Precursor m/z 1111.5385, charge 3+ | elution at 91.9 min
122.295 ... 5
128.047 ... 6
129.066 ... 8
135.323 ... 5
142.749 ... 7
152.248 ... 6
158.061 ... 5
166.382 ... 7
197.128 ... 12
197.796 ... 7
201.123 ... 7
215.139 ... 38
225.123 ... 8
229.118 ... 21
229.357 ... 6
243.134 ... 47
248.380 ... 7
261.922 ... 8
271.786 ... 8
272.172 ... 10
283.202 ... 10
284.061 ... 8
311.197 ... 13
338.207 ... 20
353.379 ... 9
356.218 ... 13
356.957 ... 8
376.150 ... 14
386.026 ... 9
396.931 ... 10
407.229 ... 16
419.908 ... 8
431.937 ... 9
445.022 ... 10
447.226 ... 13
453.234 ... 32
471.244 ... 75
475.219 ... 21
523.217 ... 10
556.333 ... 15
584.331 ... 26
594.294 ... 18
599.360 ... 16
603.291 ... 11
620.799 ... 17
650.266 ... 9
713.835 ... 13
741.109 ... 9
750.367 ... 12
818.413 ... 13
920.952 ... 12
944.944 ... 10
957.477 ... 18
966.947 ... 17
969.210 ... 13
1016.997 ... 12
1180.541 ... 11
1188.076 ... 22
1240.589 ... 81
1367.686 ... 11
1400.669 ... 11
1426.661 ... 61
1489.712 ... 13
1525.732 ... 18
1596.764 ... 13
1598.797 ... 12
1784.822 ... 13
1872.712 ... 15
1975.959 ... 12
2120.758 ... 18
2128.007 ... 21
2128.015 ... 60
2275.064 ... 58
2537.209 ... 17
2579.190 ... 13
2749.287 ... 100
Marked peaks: y2 272.172, y6 599.360, y9 957.477, y12 1240.589, y12(2+) 620.799, y14 1426.661, y14(2+) 713.835, y15 1525.732, y16 1596.764, y18 1784.822, y21 2128.015, y22 2275.064, y24 2537.209, y26 2749.287, b2 243.134, b3 356.218, b4 471.244, b5 584.331, b2-H2O 225.123, b3-H2O 338.207, b4-H2O 453.234, a2 215.139, a5 556.333, GA internal 129.066, PV internal 197.128, LD-CO internal 201.123, LD internal 229.118, PDY internal 376.150, PDYV internal 475.219
Hits:
* EILDLPDYVFPVFGMAVGEPADDENGAAKPR (0.99)
PTMs: none; Elemental formula: C150H226N36O48S; Calculated mass: 3331.6071 Da; Mass error: -4.0 ppm; Share of listed intensity explained: 63%; Bond coverage: 15 of 30; Protein: NADPH-dependent oxidoreductase (nfrA, Q99WJ6); Species: Staphylococcus aureus; Measured neutral mass: 3331.594 Da

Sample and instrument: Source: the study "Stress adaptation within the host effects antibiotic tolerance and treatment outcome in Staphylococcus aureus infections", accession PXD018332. Species sampled: Staphylococcus aureus. The study asks how host-mediated stress (acidic pH, neutrophils, murine abscesses) and antibiotic treatment promote antibiotic-tolerant persisters in Staphylococcus aureus. Proteomics of insoluble protein fractions was used to link protein aggregation with dormancy and regrowth. Proteolytic enzyme: trypsin. The mass spectrometer used for acquisition was Q Exactive.